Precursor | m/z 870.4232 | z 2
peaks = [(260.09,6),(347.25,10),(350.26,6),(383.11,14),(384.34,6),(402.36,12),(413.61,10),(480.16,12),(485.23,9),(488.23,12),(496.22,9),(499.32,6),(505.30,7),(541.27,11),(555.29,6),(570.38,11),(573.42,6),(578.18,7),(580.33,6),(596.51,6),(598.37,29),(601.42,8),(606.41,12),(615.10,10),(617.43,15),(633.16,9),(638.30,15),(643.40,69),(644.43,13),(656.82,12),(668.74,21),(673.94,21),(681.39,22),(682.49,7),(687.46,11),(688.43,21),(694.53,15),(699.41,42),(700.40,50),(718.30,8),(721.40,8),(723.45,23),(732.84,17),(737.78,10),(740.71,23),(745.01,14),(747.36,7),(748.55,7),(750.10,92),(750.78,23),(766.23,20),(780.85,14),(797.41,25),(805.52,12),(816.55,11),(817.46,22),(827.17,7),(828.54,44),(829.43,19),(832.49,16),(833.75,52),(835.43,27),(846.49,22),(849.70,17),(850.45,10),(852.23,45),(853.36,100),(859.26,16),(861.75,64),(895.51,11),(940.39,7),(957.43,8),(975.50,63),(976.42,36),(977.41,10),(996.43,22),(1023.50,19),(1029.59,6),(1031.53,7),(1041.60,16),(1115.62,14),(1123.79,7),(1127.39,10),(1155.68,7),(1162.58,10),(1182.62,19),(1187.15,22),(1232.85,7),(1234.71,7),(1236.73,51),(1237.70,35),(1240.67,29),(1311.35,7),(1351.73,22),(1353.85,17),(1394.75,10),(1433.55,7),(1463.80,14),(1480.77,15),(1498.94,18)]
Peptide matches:
* AGIFDNFFETGGHSLK | confident, 99%
Chemical formula: C80H114N20O24
Explained intensity: 36%
Backbone bonds with an ion: 9 of 15
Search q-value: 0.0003
Precursor neutral mass: 1738.832 Da
Residues the ladder does not order: A1-I3, N6-F7, G12-H13, S14-K16
Peaks accounted for: 347.25: y3, 541.27: y5, 580.33: y6-H2O, 598.37: y6, 601.42: b6-NH3, 681.39: y7-H2O, 699.41: y7, 747.36: b7-H2O, 750.10: y13^2, 797.41: b15^2 or y14-H2O^2, 828.54: y8, 829.43: y8 isotope, 861.75: p-H2O^2, 895.51: b8-NH3, 975.50: y9, 976.42: y9 isotope, 1023.50: b9-H2O, 1041.60: b9, 1182.62: b11-NH3, 1236.73: y11, 1237.70: y11 isotope, 1351.73: y12, 1480.77: b14 or y13-H2O

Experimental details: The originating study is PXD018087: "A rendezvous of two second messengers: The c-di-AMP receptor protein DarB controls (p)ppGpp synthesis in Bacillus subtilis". Source organism: Bacillus subtilis subsp. subtilis str. 168. The sample: strain: 168; material: affinity pull-down eluate; extract: SDS-PAGE gel band, in-gel trypsin digest. Peptides were generated by digestion with trypsin. Fragmented using CID. MS2 resolution: low (0.5 m/z tolerance).